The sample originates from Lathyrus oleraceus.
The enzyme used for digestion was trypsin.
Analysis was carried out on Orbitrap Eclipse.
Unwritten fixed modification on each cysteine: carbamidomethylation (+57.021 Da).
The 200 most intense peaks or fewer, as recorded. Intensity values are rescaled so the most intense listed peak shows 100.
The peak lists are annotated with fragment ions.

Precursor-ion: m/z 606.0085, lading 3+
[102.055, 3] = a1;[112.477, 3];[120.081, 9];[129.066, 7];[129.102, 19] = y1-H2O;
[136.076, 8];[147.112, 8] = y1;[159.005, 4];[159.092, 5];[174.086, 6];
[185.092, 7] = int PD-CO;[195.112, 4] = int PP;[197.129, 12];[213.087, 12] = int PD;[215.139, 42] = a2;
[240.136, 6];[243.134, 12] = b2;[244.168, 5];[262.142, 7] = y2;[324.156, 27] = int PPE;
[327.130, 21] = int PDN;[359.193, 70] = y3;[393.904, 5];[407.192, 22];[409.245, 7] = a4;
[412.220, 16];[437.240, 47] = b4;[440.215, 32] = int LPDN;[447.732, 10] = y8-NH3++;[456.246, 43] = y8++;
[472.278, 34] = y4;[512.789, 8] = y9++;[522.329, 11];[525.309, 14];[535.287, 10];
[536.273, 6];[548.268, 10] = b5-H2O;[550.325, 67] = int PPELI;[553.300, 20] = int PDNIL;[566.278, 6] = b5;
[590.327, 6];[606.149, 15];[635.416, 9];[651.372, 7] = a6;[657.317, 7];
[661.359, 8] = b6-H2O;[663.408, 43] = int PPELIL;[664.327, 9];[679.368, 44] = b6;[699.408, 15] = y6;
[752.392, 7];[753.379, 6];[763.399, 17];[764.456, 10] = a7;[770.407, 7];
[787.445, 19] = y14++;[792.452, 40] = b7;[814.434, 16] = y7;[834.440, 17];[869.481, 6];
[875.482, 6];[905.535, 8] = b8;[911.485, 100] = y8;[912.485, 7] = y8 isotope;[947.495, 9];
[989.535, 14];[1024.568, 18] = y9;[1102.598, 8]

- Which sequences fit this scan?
  EIPPELILPDNILPDK
Estimated probability: 0.99

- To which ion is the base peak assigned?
  m/z 911.485 is labelled y8, which refers to the last 8 residues (PDNILPDK), charge 1+.

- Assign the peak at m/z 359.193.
  Ion y3 is the peak at m/z 359.193: the last 3 residues (PDK), charge 1+.

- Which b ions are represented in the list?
  b2, b4, b5, b6, b7 and b8.